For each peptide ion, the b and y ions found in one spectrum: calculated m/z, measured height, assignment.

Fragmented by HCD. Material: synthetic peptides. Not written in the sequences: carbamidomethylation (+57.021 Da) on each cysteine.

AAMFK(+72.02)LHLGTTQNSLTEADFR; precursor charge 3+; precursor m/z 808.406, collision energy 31
143.081 29 b2
175.119 100 y1
219.111 11 y3^2+
274.122 17 b3
322.187 73 y2
421.190 3 b4
508.251 31 y4
526.754 8 y9^2+
590.783 9 y10^2+
621.307 17 b5
622.329 3 b11^2+
637.294 17 y5
686.358 4 b12^2+
691.831 1 y12^2+
734.391 36 b6
738.342 59 y6
743.380 1 b13^2+
776.884 13 y14^2+
786.896 4 b14^2+
851.426 46 y7
871.449 31 b7
901.955 12 y16^2+
938.458 27 y8
1052.501 7 y9
1141.068 2 y19^2+
1142.603 16 b10
1180.559 5 y10
1243.650 3 b11
1281.607 1 y11
1371.709 3 b12
1485.752 3 b13

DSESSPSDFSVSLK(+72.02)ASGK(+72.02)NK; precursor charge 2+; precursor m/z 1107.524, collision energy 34
147.113 68 y1
203.066 38 b2
261.156 77 y2
605.325 70 y5
676.362 100 y6
876.479 89 y7
989.563 42 y8
1076.595 85 y9

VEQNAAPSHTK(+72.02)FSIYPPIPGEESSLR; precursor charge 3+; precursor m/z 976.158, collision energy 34
175.119 16 y1
229.118 8 b2
288.203 2 y2
357.177 6 b3
437.717 9 y8^2+
462.267 5 y4
542.257 5 b5
591.310 59 y5
591.312 59 y11^2+
613.294 4 b6
777.374 5 y7
874.427 68 y8
934.438 3 b9
970.481 3 b17^2+
987.511 8 y9
1035.485 6 b10
1084.563 40 y10
1181.616 100 y11
1235.601 5 b11
1344.679 13 y12
1382.670 4 b12
1469.702 5 b13
1544.796 3 y14
1582.786 5 b14
1745.849 8 b15

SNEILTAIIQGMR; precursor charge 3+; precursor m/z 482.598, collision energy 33
175.119 41 y1
202.082 20 b2
246.123 2 y4^2+
302.665 5 y5^2+
306.159 4 y2
331.125 31 b3
363.181 53 y3
444.209 16 b4
491.239 100 y4
557.293 4 b5
604.324 92 y5
658.341 5 b6
717.408 21 y6
729.378 11 b7
788.445 15 y7
889.492 12 y8
1002.576 4 y9

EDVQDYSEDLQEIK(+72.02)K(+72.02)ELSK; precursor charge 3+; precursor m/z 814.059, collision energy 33
147.113 46 y1
234.145 48 y2
245.077 48 b2
344.145 15 b3
347.229 41 y3
472.204 13 b4
476.271 30 y4
587.231 15 b5
676.388 94 y5
750.294 23 b6
837.326 13 b7
876.504 100 y6
989.588 54 y7
1081.396 25 b9
1118.630 79 y8
1246.689 21 y9

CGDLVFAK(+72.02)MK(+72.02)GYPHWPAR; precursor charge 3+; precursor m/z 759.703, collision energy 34
175.119 25 y1
246.156 3 y2
333.677 4 y5^2+
343.209 77 y3
382.204 8 y6^2+
492.246 3 y8^2+
529.288 32 y4
592.304 6 y9^2+
657.824 7 y10^2+
666.347 10 y5
757.882 15 y11^2+
763.400 100 y6
793.401 11 y12^2+
866.935 7 y13^2+
916.469 3 y14^2+
926.463 16 y7
983.485 66 y8
1030.525 2 y16^2+
1183.601 42 y9
1314.641 40 y10
1514.757 8 y11
1585.794 7 y12
1732.863 3 y13

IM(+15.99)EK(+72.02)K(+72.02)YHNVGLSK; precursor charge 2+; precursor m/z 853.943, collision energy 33
147.113 43 y1
234.145 98 y2
261.127 56 b2
347.229 40 y3
390.169 26 b3
404.250 83 y4
503.319 36 y5
590.285 19 b4
602.787 9 b8^2+
617.362 65 y6
652.321 6 b9^2+
659.362 29 y10^2+
680.832 13 b10^2+
723.883 20 y11^2+
754.421 83 y7
780.890 5 b12^2+
797.401 29 y12^2+
917.484 100 y8
953.465 10 b6
1090.524 9 b7
1117.600 72 y9
1204.567 13 b8
1303.635 9 b9
1317.716 38 y10
1360.657 11 b10
1446.759 67 y11
1473.741 9 b11

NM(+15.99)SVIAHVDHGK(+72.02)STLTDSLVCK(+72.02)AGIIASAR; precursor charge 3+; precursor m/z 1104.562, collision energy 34
175.119 44 y1
246.156 6 y2
262.086 47 b2
333.188 27 y3
349.118 12 b3
404.225 44 y4
448.186 18 b4
517.309 54 y5
561.270 6 b5
630.393 11 y6
687.415 97 y7
689.333 16 b12^2+
732.849 10 b13^2+
758.452 100 y8
769.366 12 b7
783.372 16 b14^2+
839.914 10 b15^2+
868.435 9 b8
947.952 20 b17^2+
958.568 55 y9
983.461 31 b9
991.468 30 b18^2+
1048.010 14 b19^2+
1097.544 20 b20^2+
1177.542 12 b11
1377.658 9 b12

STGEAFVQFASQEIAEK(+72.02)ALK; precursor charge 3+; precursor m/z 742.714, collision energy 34
147.113 19 y1
189.087 20 b2
246.108 3 b3
260.197 17 y2
331.234 24 y3
366.219 2 y6^2+
375.151 9 b4
446.188 9 b5
531.350 35 y4
593.257 21 b6
660.393 35 y5
692.325 13 b7
731.430 100 y6
820.384 21 b8
844.514 62 y7
967.452 10 b9
973.556 51 y8
1038.489 4 b10
1101.615 17 y9
1188.647 35 y10
1259.684 18 y11
1382.622 4 b13
1406.753 11 y12
1534.811 3 y13

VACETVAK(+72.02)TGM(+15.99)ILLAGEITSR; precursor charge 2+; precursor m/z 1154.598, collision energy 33
171.113 19 b2
175.119 61 y1
262.151 28 y2
363.199 41 y3
476.283 29 y4
605.325 14 y5
662.347 100 y6
733.384 100 y7
846.468 87 y8
959.552 65 y9
1072.636 38 y10
1276.693 63 y12
1377.741 78 y13
1577.857 47 y14
1648.894 52 y15

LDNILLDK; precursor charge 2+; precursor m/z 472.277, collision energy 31
147.113 74 y1
229.118 68 b2
262.140 50 y2
343.161 60 b3
375.224 36 y3
456.245 29 b4
488.308 60 y4
569.329 12 b5
601.392 25 y5
682.413 3 b6
715.435 57 y6
797.440 1 b7
830.462 100 y7